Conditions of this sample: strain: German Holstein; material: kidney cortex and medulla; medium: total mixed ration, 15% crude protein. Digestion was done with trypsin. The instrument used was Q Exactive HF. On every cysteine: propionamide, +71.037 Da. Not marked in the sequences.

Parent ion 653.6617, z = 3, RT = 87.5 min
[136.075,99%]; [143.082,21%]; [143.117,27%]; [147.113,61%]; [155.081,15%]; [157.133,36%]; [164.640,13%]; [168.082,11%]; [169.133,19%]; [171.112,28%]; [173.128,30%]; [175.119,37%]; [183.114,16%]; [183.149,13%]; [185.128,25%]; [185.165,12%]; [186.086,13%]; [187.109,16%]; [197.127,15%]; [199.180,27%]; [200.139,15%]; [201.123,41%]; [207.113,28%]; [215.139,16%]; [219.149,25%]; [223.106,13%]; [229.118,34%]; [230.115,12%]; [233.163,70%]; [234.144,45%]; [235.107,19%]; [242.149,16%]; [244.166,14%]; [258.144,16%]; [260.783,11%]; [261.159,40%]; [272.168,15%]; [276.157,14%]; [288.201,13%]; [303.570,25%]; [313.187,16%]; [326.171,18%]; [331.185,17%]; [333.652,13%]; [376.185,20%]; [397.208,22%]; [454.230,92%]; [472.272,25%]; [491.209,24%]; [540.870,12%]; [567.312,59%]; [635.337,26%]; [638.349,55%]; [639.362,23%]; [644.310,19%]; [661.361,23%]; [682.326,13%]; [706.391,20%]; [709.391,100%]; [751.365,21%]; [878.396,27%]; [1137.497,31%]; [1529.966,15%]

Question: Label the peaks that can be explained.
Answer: y1 147.113 | y2 234.144 | y3 397.208 | y4 454.230 | y5 567.312 | y6 638.349 | y7 709.391 | b2 261.159 | b6 751.365 | b10 1137.497 | a2 233.163 | int. AA 143.082 | int. GL-CO 143.117 | int. LA-CO 157.133 | int. GL 171.112 | int. LA 185.128 | int. DL-CO 201.123 | int. DL 229.118 | int. GLA 242.149 | int. GLAA 313.187 | int. LFD 376.185 | imm(Y) 136.075

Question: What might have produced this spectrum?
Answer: FLFDLDVDDGLAAIGYSK (99%)

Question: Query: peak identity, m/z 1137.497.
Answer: m/z 1137.497 is labelled b10, which refers to the first 10 residues (FLFDLDVDDG), charge 1+.